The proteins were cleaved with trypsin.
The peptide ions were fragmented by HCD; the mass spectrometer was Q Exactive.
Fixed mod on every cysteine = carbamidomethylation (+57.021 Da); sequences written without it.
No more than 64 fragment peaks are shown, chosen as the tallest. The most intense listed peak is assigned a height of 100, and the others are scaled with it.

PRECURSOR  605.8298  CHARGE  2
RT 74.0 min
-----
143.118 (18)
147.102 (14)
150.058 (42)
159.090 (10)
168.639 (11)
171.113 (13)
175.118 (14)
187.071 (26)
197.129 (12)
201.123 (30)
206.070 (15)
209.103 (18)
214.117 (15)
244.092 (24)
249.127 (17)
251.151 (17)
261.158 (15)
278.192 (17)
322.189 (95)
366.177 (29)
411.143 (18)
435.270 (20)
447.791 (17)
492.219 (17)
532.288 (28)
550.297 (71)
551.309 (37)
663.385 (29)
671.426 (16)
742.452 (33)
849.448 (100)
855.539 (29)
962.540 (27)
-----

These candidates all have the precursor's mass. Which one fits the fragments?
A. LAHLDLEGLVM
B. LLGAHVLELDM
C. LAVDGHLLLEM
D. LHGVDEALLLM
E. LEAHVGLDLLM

Best fit: A
The b and y ion matches total 8 for A, 1 for B, 1 for C, 2 for D and 2 for E.

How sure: 99%
Fragment assignments: 143.12 = internal-GL-CO, 150.06 = y1, 171.11 = internal-GL, 187.07 = internal-EG, 209.10 = internal-AH, 249.13 = y2, 251.15 = internal-HL, 322.19 = b3, 366.18 = internal-HLD, 435.27 = b4, 532.29 = b5-H2O, 550.30 = b5, 663.39 = b6, 849.45 = b8, 962.54 = b9